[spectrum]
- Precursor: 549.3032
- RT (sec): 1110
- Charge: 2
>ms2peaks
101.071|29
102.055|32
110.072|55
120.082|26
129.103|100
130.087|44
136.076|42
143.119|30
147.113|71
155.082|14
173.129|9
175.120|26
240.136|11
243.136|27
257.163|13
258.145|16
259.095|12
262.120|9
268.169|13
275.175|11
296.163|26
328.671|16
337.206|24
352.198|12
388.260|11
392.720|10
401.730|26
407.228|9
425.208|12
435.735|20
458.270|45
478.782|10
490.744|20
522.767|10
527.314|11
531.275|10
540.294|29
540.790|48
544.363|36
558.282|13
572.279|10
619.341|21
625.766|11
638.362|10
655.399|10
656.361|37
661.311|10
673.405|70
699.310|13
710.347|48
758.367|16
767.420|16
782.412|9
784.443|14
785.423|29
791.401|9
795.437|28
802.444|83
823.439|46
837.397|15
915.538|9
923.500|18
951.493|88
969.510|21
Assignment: (pyro)-QALEERLQK
Chance of being right: 99%
Modified residues: cyclisation to pyroglutamate on the N-terminus | Calculated monoisotopic mass: 1096.5877 Da | Precursor error: +3.8 ppm | Share of listed intensity explained: 65% | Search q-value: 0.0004 | Protein: Indolepyruvate oxidoreductase subunit IorA (SAMN02745219_02830, A0A1M6KAT7) | Protein positions: 201-209 | Neutral mass: 1096.592 Da
Ion assignments:
imm. Q 101.071
imm. E 102.055
y1-H2O 129.103
y1-NH3 130.087
y1 147.113
a2 155.082
internal LE 243.136
y2-H2O 257.163
y2-NH3 258.145
internal EE 259.095
a3 268.169
y2 275.175
b3 296.163
y5^2+ 337.206
y3 388.260
y6-H2O^2+ 392.720
y6^2+ 401.730
b4 425.208
y7^2+ 458.270
p-H2O^2+ 540.294
p-NH3^2+ 540.790
y4 544.363
y5-H2O 655.399
y5 673.405
b6 710.347
y6-H2O 784.443
y6-NH3 785.423
y6 802.444
b7 823.439
y7 915.538
a8 923.500
b8 951.493

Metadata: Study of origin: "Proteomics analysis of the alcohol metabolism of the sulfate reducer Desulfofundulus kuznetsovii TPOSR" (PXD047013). The sample comes from Desulfofundulus sp. TPOSR. Recorded for this sample: strain: TPOSR (DSM 110707); genome: GCF_011393055.1; material: cells; treatment: lactate (20 mM) as electron donor; time: mid-exponential phase. The peptides come from proteins digested with trypsin. Instrument: Orbitrap Exploris 480 (fragmentation by HCD).